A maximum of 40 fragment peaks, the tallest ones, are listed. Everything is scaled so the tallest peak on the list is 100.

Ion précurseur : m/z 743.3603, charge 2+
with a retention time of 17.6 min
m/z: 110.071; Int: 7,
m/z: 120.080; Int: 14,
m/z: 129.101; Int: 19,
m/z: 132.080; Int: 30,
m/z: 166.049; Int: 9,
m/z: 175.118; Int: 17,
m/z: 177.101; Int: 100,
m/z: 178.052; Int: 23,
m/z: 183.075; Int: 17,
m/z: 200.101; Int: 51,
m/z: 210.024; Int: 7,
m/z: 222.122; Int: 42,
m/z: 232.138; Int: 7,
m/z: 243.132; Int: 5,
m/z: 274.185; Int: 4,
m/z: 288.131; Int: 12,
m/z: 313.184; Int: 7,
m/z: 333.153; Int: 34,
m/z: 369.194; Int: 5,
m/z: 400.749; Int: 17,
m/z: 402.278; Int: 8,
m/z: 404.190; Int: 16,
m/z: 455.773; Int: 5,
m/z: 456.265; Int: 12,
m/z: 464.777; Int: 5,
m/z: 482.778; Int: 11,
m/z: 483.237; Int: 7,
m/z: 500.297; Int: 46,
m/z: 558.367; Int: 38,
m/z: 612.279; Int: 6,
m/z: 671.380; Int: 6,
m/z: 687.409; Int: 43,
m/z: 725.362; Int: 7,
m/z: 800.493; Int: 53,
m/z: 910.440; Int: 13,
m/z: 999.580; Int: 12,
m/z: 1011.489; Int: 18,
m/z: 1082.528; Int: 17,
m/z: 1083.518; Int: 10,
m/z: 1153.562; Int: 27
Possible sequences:
- [Carbamidomethyl]-FQAATGQLENHGR [70%]
Precursor neutral mass: 1484.706 Da
Explained peaks: y1 at 175.118, y2 at 232.138, y3 at 369.194, y4 at 483.237, y5 at 612.279, y6 at 725.362, y8 at 910.440, y9 at 1011.489, y10 at 1082.528, y11 at 1153.562, b2 at 333.153, b3 at 404.190, a1 at 177.101, immonium H at 110.071, immonium F at 120.080

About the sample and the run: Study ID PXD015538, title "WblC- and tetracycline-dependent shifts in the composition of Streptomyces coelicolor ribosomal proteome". Sample: Streptomyces coelicolor A3(2). The study tests whether the antibiotic-responsive transcription factor WblC (WhiB7) changes the protein composition of ribosomes during tetracycline stress in Streptomyces coelicolor. 70S ribosome fractions from untreated wild type, tetracycline-treated wild type and tetracycline-treated ΔwblC cells were compared by label-free quantitative proteomics. Sample conditions: strain: A3(2); material: 70S ribosome fraction; genotype: wblC deletion mutant; treatment: tetracycline; dose: 0.25 µg/ml; time: 2 h. Digestion was done with trypsin. Acquisition details: instrument Q Exactive, fragmentation HCD.